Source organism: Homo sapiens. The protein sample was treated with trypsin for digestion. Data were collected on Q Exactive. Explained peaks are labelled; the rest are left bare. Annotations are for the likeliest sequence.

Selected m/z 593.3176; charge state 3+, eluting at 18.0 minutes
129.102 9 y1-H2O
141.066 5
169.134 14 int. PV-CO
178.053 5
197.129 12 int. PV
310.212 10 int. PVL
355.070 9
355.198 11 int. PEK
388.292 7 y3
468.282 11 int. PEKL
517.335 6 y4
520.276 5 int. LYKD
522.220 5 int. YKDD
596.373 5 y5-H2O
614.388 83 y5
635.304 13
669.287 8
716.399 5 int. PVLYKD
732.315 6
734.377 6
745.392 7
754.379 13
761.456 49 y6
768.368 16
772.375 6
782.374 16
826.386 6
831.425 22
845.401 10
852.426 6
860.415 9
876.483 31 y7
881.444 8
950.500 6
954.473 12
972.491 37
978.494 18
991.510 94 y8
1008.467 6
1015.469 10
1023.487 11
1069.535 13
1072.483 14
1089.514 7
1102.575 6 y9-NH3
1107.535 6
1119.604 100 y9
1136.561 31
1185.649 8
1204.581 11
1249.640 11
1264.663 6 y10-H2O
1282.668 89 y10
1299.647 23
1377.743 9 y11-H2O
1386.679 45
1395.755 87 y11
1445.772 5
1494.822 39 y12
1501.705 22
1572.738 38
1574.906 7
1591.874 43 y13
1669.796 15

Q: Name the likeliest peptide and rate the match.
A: ADPVLYKDDFPEKLK
How sure: secure, 99%

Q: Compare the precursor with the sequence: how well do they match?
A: The calculated m/z equals 593.3172; accordingly, the error equals +0.7 ppm.